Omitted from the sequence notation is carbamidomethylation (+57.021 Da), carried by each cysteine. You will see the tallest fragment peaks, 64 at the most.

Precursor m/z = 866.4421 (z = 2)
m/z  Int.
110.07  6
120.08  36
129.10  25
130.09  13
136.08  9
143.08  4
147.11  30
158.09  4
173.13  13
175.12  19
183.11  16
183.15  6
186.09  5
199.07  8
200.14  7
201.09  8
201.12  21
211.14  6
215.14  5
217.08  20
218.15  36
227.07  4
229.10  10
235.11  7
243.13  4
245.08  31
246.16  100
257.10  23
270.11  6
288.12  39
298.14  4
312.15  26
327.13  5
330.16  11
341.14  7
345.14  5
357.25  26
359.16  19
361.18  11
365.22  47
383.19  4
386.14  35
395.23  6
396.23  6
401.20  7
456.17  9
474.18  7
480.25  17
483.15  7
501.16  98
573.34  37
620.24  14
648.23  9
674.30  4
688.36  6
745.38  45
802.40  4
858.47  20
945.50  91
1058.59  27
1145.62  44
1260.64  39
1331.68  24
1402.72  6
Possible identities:
1) ISEAADSISLGDLVDAR | 0.99
Modifications: none
Formula: C72H122N20O29
Monoisotopic mass: 1730.8687 Da
Mass error: +0.6 ppm
Explained intensity: 55%
Bond coverage: 14 of 16
Observed mass: 1730.870 Da
Residues the ladder does not order: I1-S2, L13-V14
Peak labels: {"246.16": "y2", "945.50": "y9", "745.38": "y7", "1145.62": "y11", "1260.64": "y12", "288.12": "internal-SEA", "573.34": "y5", "1058.59": "y10", "312.15": "b3-H2O", "1331.68": "y13", "201.12": "b2", "858.47": "y8", "217.08": "internal-SE", "359.16": "internal-SEAA", "175.12": "y1", "183.11": "b2-H2O", "173.13": "a2", "361.18": "y3", "330.16": "b3", "199.07": "internal-SE-H2O", "201.09": "internal-EA", "401.20": "b4", "688.36": "y6", "1402.72": "y14", "270.11": "internal-SEA-H2O", "345.14": "internal-AADS", "383.19": "b4-H2O", "158.09": "y1-NH3", "674.30": "b7", "143.08": "internal-AA"}

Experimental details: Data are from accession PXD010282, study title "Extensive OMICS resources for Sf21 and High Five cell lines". The study covers Spodoptera frugiperda and Trichoplusia ni. Recorded for this sample: strain: Sf21; material: cells; extract: tryptic peptides, high pH reversed-phase prefractionated; method: MaxQuant Andromeda peak list, HCD FTMS. Protein cleavage by trypsin. These are deconvoluted peaks, so an ion of higher charge, the precursor included, can appear at its 1+ m/z.